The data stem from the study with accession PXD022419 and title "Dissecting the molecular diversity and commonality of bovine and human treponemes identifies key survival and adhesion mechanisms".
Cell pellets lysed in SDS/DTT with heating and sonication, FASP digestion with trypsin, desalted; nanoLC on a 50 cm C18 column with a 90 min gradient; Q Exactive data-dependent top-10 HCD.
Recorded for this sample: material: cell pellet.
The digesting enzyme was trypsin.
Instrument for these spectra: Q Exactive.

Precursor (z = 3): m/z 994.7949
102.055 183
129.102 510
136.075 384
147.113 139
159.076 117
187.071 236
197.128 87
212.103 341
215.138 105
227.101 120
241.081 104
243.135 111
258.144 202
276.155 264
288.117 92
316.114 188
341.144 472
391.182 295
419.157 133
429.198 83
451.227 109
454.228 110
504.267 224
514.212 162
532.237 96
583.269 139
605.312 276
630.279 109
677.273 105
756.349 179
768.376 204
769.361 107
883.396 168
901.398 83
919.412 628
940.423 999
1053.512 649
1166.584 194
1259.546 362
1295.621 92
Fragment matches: y1 147.113, y2 276.155, y3 391.182, y4 504.267, y5 605.312, y6 768.376, y7 883.396, y8 940.423, y9 1053.512, y10 1166.584, y11 1295.621, b7 756.349, b8 919.412, b11 1259.546, b11^2+ 630.279, y1-H2O 129.102, y2-H2O 258.144, b4-H2O 451.227, b8-H2O 901.398, TG internal 159.076, GE internal 187.071, TL-H2O internal 197.128, NP internal 212.103, TL internal 215.138, PE internal 227.101, EL internal 243.135, ETG internal 288.117, EGE internal 316.114, NPE internal 341.144, ELEG internal 429.198, PNEL internal 454.228, PETGE internal 514.212, PNELE internal 583.269, PETGEY internal 677.273, immonium E 102.055, immonium Y 136.075
Assignment: KNPETGEYPNELEGEEIIGDYTLDEK, confident
Modified residues: none
Formula: C129H196N30O51
Theoretical neutral mass: 2981.3666 Da
Mass error: -1.2 ppm
Backbone bonds with an ion: 14 of 25
Order taken from the database: K1-E7, P9-E11, L12-E15